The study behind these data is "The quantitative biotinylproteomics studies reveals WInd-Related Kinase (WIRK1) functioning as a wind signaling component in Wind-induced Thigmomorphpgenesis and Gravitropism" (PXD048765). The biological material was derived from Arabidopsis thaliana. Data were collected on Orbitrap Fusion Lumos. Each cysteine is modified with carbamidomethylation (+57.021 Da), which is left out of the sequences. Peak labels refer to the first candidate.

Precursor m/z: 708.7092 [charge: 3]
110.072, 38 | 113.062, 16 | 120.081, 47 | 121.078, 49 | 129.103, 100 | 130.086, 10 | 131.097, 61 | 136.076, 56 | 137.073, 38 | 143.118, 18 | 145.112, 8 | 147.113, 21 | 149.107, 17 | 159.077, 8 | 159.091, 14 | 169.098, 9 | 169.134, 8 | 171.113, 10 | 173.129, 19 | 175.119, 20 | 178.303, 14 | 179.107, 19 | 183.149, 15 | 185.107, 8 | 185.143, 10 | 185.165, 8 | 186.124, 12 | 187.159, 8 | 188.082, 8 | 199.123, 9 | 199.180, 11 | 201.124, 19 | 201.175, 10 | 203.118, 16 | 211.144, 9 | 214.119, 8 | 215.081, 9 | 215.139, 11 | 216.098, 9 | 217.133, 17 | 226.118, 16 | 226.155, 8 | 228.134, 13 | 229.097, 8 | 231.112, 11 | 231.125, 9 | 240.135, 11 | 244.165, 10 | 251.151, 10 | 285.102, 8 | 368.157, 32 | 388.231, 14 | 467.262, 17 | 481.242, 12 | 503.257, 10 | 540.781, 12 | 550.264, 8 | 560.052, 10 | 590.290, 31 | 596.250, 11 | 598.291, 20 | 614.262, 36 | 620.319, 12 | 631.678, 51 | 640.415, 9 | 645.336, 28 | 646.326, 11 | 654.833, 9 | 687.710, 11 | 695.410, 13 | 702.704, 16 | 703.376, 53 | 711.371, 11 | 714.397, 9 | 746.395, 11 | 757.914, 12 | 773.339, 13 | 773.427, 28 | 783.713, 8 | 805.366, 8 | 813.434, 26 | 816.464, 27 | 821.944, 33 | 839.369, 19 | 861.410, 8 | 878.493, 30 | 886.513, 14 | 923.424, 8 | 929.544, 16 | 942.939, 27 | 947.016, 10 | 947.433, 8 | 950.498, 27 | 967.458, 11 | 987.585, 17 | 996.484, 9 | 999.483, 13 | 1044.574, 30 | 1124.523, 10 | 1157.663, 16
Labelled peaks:
110.072  immonium H
175.119  y(1)
214.119  internal AAA
285.102  b(2)
388.231  y(4)
503.257  y(5)
540.781  b(9)++
550.264  b(5)-CH4SO
590.290  y(6)
596.250  b(5)-H2O
598.291  b(10)++
614.262  b(5)
646.326  b(11)-NH3++
654.833  b(11)++
695.410  internal PQKLDL
702.704  p-H2O+++
703.376  y(7)
711.371  b(12)++
816.464  y(8)
839.369  b(7)
929.544  y(9)
967.458  b(8)
1044.574  y(10)
1157.663  y(11)
Interpretation: HM[Oxidation]DTLPQKLDLLLSDAAAR (prob. 0.99)
Elemental formula: C91H154N26O30S; Mass error: +0.6 ppm; Cleavages seen: 12 of 18; Protein match: Adenylosuccinate synthetase, chloroplastic (PURA, Q96529); Location: 219-237; Protein's organism: Arabidopsis thaliana; Observed mass: 2123.106 Da; Order not shown by the fragments: H1-M2, D3-L5, P6-Q7